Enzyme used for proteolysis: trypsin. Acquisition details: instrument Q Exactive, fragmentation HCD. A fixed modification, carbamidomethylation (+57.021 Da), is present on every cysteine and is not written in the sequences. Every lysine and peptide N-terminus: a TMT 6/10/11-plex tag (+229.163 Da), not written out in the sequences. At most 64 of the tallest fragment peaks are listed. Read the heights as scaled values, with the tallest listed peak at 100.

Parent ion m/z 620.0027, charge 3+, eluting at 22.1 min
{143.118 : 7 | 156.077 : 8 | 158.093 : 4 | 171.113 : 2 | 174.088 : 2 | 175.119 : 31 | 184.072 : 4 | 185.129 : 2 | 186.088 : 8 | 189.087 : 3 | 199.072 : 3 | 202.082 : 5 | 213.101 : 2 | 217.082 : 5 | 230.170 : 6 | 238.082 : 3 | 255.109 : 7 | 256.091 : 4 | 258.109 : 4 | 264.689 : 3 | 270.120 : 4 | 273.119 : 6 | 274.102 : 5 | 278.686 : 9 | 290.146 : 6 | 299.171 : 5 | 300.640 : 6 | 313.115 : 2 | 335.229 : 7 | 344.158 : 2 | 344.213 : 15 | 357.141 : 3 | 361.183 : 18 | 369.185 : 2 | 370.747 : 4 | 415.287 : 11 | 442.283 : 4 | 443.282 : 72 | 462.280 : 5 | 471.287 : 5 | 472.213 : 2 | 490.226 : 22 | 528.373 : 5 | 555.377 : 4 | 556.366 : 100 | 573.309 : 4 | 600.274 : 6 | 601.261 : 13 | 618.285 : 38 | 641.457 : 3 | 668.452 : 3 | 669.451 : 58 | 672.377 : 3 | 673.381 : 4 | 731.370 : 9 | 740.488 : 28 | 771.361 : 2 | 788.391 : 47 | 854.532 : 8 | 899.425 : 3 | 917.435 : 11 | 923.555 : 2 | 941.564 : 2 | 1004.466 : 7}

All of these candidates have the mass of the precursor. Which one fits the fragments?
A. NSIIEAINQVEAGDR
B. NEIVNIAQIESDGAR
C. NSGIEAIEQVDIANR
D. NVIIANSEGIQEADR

Select D (NVIIANSEGIQEADR).

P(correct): 0.99
Annotation:
175.119  y1
290.146  y2
361.183  y3
490.226  y4
618.285  y5
731.370  y6
788.391  y7
917.435  y8
1004.466  y9
344.213  b1
443.282  b2
556.366  b3
669.451  b4
740.488  b5
854.532  b6
941.564  b7
158.093  y1-NH3
273.119  y2-NH3
344.158  y3-NH3
472.213  y4-H2O
600.274  y5-H2O
601.261  y5-NH3
300.640  y5-H2O++
771.361  y7-NH3
899.425  y8-H2O
923.555  b7-H2O
415.287  a2
528.373  a3
641.457  a4
143.118  int(GI-CO)
171.113  int(GI)
174.088  int(NS-CO)
184.072  int(NS-H2O)
185.129  int(IA)
186.088  int(AN)
189.087  int(SE-CO)
199.072  int(SE-H2O)
202.082  int(NS)
217.082  int(SE)
256.091  int(SEG-H2O)
258.109  int(QE)
274.102  int(SEG)
299.171  int(IAN)
230.170  cleaved tag